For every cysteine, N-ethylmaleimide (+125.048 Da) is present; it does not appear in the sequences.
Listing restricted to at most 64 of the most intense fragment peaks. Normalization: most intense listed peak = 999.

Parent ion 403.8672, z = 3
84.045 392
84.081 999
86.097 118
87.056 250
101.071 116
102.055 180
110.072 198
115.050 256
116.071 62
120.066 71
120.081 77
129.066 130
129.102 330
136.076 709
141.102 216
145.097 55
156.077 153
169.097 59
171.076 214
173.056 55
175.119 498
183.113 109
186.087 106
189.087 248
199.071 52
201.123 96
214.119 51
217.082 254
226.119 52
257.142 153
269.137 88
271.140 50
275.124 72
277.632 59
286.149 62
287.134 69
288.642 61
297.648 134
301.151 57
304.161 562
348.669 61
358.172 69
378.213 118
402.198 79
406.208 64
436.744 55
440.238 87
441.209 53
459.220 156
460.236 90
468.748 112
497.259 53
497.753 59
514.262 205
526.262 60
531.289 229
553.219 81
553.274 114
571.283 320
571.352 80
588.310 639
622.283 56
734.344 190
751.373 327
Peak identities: 84.045: Imm-E-18, 101.071: Imm-Q, 102.055: Imm-E, 136.076: Imm-Y, 175.119: y1, 186.087: internal GQ, 189.087: a2, 199.071: b2-18, 217.082: b2, 257.142: y4-18^2, 286.149: y2-18, 287.134: y2-17, 304.161: y2, 358.172: internal DK[+114.0429], 378.213: internal K[+114.0429]Y-28, 406.208: internal K[+114.0429]Y, 441.209: b3-18, 459.220: b3, 497.259: y7^2, 514.262: y4-17, 531.289: y4, 571.283: y5-17, 588.310: y5, 622.283: b4, 734.344: y6-17, 751.373: y6
Possible identities:
  TDK[+114.0429]YGQVER | firm
Error: +1.0 ppm | Matched intensity: 54% | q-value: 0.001 | Source protein: SHSP domain-containing protein (hsp-17, Q20660) | Taxon: Caenorhabditis elegans | Observed mass: 1208.580 Da | Order not fixed by the main ion series: T1-D2, Q6-V7

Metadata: Sample organism: Caenorhabditis elegans. Study of how proteasome loss changes ubiquitinated peptides in young adult Caenorhabditis elegans. Day-5 adult worms were fed control vector RNAi or rpn-6 RNAi, and diGly-modified peptides were enriched and quantified label-free. Sample conditions: material: whole worms; genotype: wild type; time: day 5 of adulthood; extract: diGly (K-ε-GG) peptide enrichment; treatment: vector RNAi (control). Digested with trypsin. Mass spectrometer Q Exactive HF, fragmentation HCD.